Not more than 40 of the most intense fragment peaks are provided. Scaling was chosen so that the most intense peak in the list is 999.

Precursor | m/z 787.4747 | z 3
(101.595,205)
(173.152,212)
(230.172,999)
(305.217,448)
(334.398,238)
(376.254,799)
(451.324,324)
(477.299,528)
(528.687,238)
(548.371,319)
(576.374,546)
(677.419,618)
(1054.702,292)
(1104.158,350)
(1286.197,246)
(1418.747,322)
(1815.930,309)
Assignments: cleaved tag at 305.217; b1 at 376.254; y1 at 451.324; b2 at 477.299; a3 at 548.371; b3 at 576.374; b4 at 677.419; y4 at 1054.702
Best match: [TMTpro]-ATVTVNTSDLGNK[TMTpro]K[TMTpro]
Confidence: 0.90
Chemical formula: C84[13C]21H181N21[15N]6O32
Species: Mus musculus
Residues whose order the peaks leave open: V5-L10, G11-K13

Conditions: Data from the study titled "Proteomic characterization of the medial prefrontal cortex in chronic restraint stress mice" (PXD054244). Sample organism: Mus musculus. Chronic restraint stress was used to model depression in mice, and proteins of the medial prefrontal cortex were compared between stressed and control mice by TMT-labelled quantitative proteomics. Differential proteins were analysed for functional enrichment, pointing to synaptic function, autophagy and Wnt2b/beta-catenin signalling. Sample conditions: material: medial prefrontal cortex. The protease here was trypsin. Acquisition was done on Orbitrap Fusion Lumos.